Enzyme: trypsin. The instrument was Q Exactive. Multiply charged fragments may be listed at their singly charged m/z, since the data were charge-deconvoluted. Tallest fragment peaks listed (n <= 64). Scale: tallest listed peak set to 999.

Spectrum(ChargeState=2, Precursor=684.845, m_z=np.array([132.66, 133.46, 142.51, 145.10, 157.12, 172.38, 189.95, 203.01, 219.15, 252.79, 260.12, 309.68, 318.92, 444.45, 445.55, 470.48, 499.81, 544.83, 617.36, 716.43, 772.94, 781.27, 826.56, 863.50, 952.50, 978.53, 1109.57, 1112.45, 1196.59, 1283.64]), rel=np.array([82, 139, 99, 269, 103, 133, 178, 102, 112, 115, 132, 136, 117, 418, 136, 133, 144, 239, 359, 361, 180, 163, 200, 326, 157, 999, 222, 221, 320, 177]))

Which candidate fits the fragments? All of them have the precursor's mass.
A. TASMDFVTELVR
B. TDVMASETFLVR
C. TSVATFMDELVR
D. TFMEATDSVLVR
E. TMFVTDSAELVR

Pick A, TASMDFVTELVR.

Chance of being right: 0.99
Matched peaks: a2 145.10, b3 260.12, y5 617.36, y6 716.43, y7 863.50, y8 978.53, y9 1109.57, y10 1196.59